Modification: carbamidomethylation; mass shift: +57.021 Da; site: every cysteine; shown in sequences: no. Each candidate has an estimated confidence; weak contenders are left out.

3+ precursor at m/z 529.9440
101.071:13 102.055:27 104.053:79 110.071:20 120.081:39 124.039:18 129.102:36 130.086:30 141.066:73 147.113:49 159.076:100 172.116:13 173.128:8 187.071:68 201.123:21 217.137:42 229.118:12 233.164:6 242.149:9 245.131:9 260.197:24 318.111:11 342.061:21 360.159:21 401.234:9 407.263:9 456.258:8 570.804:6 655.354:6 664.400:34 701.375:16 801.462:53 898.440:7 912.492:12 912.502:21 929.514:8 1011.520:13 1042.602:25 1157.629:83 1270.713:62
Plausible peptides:
1. GEMLDLQHGSLFLK	0.99
Modifications: none; Error: -1.6 ppm; Protein: L-lactate dehydrogenase B-A chain (ldhba, Q9PVK4); Organism: Danio rerio; Precursor neutral mass: 1586.810 Da
Ion assignments:
101.071	imm. Q
102.055	imm. E
104.053	imm. M
110.071	imm. H
120.081	imm. F
129.102	y1-H2O
130.086	y1-NH3
147.113	y1
159.076	a2
173.128	int SL-CO
187.071	b2
201.123	int SL
217.137	int ML-CO
229.118	int LD
242.149	int LQ
245.131	int ML
260.197	y2
318.111	b3
360.159	int MLD
401.234	y7²⁺
407.263	y3
456.258	y8-H2O²⁺
570.804	y10-NH3²⁺
664.400	y6
701.375	y12²⁺
801.462	y7
912.492	y8-NH3
929.514	y8
1042.602	y9
1157.629	y10
1270.713	y11

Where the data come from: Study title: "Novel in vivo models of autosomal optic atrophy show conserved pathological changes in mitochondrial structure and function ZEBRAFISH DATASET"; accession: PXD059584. Derived from Danio rerio. The study tests how loss of Opa1, the gene behind autosomal optic atrophy, affects mitochondrial proteins in vivo, using zebrafish opa1 crispant larvae. Heads of opa1 crispant and buffer-injected control larvae at about 123 hours post fertilisation were compared by label-free proteomics. Conditions of this sample: material: larval heads. The enzyme used for digestion was trypsin. Acquired on Q Exactive. These are deconvoluted peaks, so an ion of higher charge, the precursor included, can appear at its 1+ m/z.